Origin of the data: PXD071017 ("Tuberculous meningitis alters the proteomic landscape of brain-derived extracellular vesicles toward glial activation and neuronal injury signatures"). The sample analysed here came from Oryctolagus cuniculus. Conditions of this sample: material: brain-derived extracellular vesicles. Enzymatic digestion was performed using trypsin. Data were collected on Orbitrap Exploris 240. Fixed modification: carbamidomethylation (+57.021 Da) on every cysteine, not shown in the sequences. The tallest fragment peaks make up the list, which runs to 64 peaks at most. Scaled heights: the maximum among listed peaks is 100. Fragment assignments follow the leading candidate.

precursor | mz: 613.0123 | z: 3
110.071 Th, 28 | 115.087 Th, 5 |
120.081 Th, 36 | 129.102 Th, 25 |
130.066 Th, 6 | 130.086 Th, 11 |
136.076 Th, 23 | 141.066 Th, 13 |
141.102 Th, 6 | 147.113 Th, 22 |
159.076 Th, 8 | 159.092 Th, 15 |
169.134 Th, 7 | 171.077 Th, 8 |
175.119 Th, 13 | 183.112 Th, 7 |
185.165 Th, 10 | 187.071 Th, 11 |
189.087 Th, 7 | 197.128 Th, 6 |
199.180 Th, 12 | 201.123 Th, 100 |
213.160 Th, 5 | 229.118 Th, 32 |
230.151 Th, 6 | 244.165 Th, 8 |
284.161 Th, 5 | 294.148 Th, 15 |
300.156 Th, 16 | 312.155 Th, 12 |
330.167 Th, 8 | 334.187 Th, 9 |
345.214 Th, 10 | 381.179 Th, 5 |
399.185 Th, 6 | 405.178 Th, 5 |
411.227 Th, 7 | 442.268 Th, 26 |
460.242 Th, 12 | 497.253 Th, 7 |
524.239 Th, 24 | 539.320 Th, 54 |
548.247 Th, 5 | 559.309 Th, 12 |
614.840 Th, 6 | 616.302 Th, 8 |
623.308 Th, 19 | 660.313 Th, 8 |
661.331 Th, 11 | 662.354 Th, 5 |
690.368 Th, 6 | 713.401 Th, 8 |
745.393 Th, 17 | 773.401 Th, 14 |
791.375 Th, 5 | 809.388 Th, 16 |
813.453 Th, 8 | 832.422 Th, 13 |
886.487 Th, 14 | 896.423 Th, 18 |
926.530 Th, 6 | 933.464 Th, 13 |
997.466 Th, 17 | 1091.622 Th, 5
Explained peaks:
- y(5), 539.320
- H immonium, 110.071
- y(4), 442.268
- y(1)-H2O, 129.102
- Y immonium, 136.076
- y(1), 147.113
- b(3), 300.156
- int PVHYYL, 773.401
- y(1)-NH3, 130.086
- b(2), 187.071
- y(3), 345.214
- int PVH, 334.187
- a(2), 159.076
- int PVHYY, 660.313
- int PVHY, 497.253
- y(2)-H2O, 230.151
- y(10)(2+), 614.840
- y(9), 1091.622
Possible identities:
* ADIIPVHYYLIPPPTK: almost certain
Modifications: none | Chemical formula: C90H137N19O22 | Calculated monoisotopic mass: 1836.0186 Da | Bonds covered: 8 of 15 | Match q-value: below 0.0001
Probable second peptide in the scan: DLTSWVTEM(ox)K, 2+, precursor 613.29. Ions: b(2) 229.118, y(2) 294.148, b(3) 330.167, y(4) 524.239, y(5) 623.308, y(6) 809.388, y(7) 896.423, y(8) 997.466